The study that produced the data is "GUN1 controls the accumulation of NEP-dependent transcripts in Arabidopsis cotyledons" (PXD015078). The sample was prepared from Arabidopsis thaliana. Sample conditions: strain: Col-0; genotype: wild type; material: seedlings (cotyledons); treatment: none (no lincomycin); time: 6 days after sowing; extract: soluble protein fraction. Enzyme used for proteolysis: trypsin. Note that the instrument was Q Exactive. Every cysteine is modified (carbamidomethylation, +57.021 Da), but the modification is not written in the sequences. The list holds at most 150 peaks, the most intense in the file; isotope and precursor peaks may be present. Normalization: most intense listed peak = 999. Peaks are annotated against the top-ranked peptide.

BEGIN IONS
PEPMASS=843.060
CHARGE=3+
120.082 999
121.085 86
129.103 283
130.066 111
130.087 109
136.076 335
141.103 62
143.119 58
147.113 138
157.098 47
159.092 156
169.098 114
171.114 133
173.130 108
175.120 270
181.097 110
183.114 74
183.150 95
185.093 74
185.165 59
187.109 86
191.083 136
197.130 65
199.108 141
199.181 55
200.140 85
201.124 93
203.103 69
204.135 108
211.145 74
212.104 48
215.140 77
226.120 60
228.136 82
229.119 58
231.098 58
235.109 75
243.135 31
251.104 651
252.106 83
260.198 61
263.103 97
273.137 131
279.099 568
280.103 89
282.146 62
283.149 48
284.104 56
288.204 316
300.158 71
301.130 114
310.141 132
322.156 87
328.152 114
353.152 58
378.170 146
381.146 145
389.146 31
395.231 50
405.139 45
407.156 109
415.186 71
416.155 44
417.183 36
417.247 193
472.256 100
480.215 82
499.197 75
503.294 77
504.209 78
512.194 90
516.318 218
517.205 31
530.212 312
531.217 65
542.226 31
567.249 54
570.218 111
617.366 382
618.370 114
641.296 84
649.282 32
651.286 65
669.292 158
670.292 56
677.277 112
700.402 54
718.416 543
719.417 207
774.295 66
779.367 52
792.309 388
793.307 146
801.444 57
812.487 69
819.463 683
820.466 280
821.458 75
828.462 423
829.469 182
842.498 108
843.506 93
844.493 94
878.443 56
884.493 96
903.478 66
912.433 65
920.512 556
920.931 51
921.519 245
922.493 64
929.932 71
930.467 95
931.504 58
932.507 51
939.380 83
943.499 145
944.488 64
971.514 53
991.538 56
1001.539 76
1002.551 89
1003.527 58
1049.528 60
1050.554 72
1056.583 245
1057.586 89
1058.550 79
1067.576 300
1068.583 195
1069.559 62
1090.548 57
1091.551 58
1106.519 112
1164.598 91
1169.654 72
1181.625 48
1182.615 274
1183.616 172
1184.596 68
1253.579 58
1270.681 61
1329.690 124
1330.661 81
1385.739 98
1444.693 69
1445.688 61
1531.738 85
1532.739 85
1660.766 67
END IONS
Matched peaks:
- y1 +R, 175.120
- y2 +L, 288.204
- y3 +E, 417.247
- y4 +V, 516.318
- y5 +T, 617.366
- y6 +T, 718.416
- y7 +T, 819.463
- y8 +T, 920.512
- y9 +F, 1067.576
- y10 +D, 1182.615
- y11 +F, 1329.690
- y12 +D, 1444.693
- y13 +S, 1531.738
- y14 +E, 1660.766
- y16^2 +PT, 929.932
- b2 +DY, 279.099
- b3 +V, 378.170
- b6 +SGF, 669.292
- y6-H2O, 700.402
- y7-H2O, 801.444
- y8-NH3, 903.478
- y9-NH3, 1050.554
- y10-H2O, 1164.598
- y16-H2O^2, 920.931
- b5-H2O, 504.209
- b6-H2O, 651.286
- a2, 251.104
- a6, 641.296
- int VS-H2O, 169.098
- int PT-CO, 171.114
- int TV-CO, 173.130
- int PT-H2O, 181.097
- int TV-H2O, 183.114
- int TT-H2O, 185.093
- int VS, 187.109
- int PT, 199.108
- int TV, 201.124
- int TT, 203.103
- int EL-CO, 215.140
- int VE, 229.119
- int TE, 231.098
- int DF-CO, 235.109
- int EL, 243.135
- int DF, 263.103
- int PTE-H2O, 310.141
- int PTE, 328.152
- int PTES, 415.186
- int PTESD, 530.212
- immonium F, 120.082
- immonium Y, 136.076
- immonium F+i, 121.085
- a2+i, 252.106
- b2+i, 280.103
- int PTESD+i, 531.217
- y5+i, 618.370
- b6+i, 670.292
- y6+i, 719.417
- y7+i, 820.466
- y8+i, 921.519
- y9+i, 1068.583
- y10+i, 1183.616
- y12+i, 1445.688
- y13+i, 1532.739
Proposed sequence: DYVSGFPTESDFDFTTTTVELR, probability 0.99
Molecular formula: C113H163N25O41
Calculated mass: 2526.1438 Da
Intensity explained: 59%
Bonds covered: 17 of 21
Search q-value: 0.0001
Precursor neutral mass: 2526.158 Da